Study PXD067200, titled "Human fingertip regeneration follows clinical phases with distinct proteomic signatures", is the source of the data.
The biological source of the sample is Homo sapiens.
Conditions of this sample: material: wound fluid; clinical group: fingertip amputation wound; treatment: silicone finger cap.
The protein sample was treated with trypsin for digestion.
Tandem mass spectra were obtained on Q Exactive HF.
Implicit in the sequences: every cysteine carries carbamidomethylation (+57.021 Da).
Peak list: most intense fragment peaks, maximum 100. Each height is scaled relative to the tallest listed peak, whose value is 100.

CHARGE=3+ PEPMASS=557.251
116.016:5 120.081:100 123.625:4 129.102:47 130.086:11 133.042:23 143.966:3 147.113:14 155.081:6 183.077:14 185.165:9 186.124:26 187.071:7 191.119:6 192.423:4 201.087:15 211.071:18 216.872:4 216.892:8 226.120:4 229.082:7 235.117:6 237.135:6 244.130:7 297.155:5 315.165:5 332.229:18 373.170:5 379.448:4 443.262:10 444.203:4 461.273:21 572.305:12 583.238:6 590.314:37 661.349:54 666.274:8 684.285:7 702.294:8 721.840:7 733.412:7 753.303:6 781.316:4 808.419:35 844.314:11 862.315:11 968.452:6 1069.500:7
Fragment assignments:
* 120.081 = F immonium
* 129.102 = y1-H2O+
* 130.086 = y1-NH3+
* 133.042 = C(cam) immonium
* 147.113 = y1+
* 186.124 = internal GK
* 187.071 = internal EG
* 201.087 = a2+
* 211.071 = b2-H2O+
* 229.082 = b2+
* 244.130 = internal DK
* 297.155 = internal EGK-H2O
* 315.165 = internal EGK
* 332.229 = y3+
* 373.170 = internal DKE
* 443.262 = y4-H2O+
* 461.273 = y4+
* 572.305 = y5-H2O+
* 583.238 = b5-H2O+
* 590.314 = y5+
* 661.349 = y6+
* 684.285 = b6-H2O+
* 702.294 = b6+
* 808.419 = y7+
* 844.314 = b7-H2O+
* 968.452 = y8+
* 1069.500 = y9+
Interpretation: [Acetyl]-ADDKETCFAEEGKK, 85%
Modifications: acetylation on the N-terminus
Calculated mass: 1668.7301 Da
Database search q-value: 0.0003
Source protein: Albumin (ALB, P02768)
Location: 585-598
Organism: Homo sapiens
Observed mass: 1668.731 Da
Residues whose order the peaks leave open: A1-D2, D3-E5, G12-K13